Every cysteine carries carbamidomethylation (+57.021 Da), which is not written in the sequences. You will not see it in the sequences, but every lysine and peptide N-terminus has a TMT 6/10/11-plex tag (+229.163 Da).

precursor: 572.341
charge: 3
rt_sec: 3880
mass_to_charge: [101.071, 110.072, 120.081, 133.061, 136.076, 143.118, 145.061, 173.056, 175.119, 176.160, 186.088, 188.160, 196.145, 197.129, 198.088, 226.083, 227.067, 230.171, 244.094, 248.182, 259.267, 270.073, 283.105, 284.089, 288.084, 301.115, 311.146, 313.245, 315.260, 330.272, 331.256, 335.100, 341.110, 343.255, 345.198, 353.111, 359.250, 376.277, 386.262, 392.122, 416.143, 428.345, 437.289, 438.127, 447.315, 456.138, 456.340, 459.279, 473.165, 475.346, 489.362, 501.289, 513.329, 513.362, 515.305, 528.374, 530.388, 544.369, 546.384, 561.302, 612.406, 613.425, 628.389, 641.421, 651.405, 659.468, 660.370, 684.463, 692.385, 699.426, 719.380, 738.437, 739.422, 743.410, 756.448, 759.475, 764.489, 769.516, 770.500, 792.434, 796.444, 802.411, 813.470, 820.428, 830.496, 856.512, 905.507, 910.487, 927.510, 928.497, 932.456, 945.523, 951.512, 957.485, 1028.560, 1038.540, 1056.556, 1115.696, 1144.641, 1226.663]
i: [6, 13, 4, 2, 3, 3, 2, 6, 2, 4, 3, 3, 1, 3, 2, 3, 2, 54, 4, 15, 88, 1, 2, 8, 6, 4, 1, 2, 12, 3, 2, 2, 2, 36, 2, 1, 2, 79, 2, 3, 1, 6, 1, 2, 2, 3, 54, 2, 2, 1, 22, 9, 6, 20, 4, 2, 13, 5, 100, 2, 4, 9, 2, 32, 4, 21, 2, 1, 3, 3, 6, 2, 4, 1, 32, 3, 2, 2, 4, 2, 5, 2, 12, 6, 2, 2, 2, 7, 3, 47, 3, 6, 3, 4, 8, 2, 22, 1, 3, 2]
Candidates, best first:
  LIGQN[Deamidated]GDQLGIK, 99%
Chemical formula: C70[13C]8H133N17[15N]2O23
Cleavages seen: 11 of 11
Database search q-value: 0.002
Source protein: Translation initiation factor IF-3 (infC, P55872)
Protein positions: 19-30
Observed mass: 1714.001 Da
Residues whose order the peaks leave open: none
Annotation:
imm(Q)	101.071
internal N[Deamidated]G-CO	145.061
internal N[Deamidated]G	173.056
internal GQ	186.088
intact tag	230.171
internal QN[Deamidated]	244.094
internal N[Deamidated]GD	288.084
internal GQN[Deamidated]	301.115
a1	315.260
b1	343.255
y1-NH3	359.250
y1	376.277
internal QN[Deamidated]GD	416.143
a2	428.345
b2	456.340
y2	489.362
b3	513.362
y3-H2O	528.374
y3	546.384
a4	613.425
b4	641.421
y4	659.468
b5-H2O	738.437
b5-NH3	739.422
b5	756.448
y5-NH3	770.500
b6-NH3	796.444
b6	813.470
b7-H2O	910.487
b7	928.497
a8	1028.560
b8-H2O	1038.540
b8	1056.556
b10	1226.663

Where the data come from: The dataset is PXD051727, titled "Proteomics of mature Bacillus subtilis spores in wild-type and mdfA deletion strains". Species sampled: Bacillus subtilis PY79. Cleaved with trypsin. Analysis was carried out on Orbitrap Fusion.